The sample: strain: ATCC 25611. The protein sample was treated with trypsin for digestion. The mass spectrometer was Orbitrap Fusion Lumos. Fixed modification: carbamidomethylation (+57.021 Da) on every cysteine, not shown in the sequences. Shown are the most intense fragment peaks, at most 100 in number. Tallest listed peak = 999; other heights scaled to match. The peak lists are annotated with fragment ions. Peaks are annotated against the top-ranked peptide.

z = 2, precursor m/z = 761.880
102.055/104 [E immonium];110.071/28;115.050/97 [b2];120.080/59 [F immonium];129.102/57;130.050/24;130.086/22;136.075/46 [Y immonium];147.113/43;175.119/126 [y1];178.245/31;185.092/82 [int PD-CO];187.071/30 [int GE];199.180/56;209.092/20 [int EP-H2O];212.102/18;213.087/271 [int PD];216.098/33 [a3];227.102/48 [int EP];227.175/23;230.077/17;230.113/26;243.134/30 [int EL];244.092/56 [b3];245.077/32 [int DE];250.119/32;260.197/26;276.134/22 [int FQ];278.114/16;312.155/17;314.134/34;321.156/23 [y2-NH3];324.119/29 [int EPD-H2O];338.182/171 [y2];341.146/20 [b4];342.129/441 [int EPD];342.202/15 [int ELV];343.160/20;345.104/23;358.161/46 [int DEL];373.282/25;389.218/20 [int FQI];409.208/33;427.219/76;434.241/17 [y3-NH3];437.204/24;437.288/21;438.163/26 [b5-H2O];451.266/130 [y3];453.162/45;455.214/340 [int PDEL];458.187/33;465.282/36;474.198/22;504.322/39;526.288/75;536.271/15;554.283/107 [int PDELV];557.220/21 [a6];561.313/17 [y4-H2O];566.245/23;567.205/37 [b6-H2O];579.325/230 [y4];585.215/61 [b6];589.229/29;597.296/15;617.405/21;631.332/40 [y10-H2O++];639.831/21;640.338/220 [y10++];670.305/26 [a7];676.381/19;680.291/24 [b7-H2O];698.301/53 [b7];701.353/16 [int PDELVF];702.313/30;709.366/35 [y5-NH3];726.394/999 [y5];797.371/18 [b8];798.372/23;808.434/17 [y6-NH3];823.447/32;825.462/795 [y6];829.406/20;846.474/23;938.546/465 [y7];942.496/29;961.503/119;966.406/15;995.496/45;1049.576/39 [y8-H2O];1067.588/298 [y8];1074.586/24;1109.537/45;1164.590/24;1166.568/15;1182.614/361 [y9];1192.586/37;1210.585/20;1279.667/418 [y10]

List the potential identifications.
GGEPDELVFQIYR
ID confidence: 99%
Other possibilities: -